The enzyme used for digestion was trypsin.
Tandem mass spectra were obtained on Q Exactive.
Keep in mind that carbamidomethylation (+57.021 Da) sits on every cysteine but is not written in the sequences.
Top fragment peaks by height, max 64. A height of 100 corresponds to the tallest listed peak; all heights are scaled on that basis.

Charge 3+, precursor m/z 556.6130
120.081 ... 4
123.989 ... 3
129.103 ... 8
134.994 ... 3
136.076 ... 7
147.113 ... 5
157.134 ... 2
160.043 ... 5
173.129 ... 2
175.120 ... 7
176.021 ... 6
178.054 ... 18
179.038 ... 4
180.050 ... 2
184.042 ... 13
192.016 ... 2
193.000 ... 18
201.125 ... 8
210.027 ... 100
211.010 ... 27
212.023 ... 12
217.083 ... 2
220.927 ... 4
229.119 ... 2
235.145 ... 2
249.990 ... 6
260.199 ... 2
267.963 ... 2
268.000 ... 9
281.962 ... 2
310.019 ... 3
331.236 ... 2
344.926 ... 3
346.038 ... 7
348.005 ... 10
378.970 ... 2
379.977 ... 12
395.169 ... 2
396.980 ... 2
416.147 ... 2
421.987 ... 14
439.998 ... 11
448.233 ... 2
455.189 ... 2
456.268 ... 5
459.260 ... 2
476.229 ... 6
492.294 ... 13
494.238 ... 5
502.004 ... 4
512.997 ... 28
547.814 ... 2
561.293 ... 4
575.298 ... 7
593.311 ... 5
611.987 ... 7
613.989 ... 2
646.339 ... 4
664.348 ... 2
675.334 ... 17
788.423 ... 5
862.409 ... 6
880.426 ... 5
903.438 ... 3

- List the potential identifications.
  EGAHVVATDINDDALK [very high]

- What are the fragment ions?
  y_1	147.11
y_2	260.20
y_3	331.24
y_5	561.29
y_6	675.33
y_7	788.42
y_8	903.44
b_4	395.17
b_5	494.24
b_6	593.31
b_7	664.35
b_9	880.43
y_1-H2O	129.10
b_5-H2O	476.23
b_6-H2O	575.30
b_7-H2O	646.34
b_9-H2O	862.41

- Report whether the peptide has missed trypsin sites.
  No, none.

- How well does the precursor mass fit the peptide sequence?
  The mass error is +0.6 ppm, as the calculated m/z is 556.6127.